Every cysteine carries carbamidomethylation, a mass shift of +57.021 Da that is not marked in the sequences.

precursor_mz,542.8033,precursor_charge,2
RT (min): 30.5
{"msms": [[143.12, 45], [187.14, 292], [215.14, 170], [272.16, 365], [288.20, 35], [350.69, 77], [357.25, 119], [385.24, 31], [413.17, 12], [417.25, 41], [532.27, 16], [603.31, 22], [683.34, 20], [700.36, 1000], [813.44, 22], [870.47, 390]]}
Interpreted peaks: 288.20 = y(2) +LR; 417.25 = y(3) +E; 532.27 = y(4) +D; 603.31 = y(5) +A; 700.36 = y(6) +P; 350.69 = y(6)++; 813.44 = y(7) +I; 870.47 = y(8) +G; 215.14 = b(2) +TL; 272.16 = b(3) +G; 385.24 = b(4) +I; 683.34 = y(6)-NH3; 187.14 = a(2); 357.25 = a(4); 413.17 = internal PADE
What it could be:
1. TLGIPADELR - 99%
Modifications: none | Formula: C47H81N13O16 | Theoretical neutral mass: 1083.5924 Da | Intensity explained: 98% | Bond coverage: 7 of 9 | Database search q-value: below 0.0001 | From protein: Glycine--tRNA ligase (glyQS, A0A0D8FUN0) | Location: 223-232 | Neutral mass: 1083.592 Da | Order taken from the database: T1-L2, L9-R10

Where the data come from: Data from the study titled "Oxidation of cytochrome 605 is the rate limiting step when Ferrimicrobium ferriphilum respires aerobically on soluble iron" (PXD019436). Origin (species): Ferrimicrobium acidiphilum DSM 19497. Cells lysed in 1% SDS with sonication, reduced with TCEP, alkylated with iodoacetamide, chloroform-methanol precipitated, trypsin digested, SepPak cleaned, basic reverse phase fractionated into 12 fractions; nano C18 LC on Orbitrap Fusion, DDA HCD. Sample conditions: strain: DSM 19497; material: cells. Proteins were digested with trypsin. For these measurements the instrument was Orbitrap Fusion and fragmentation was done by HCD.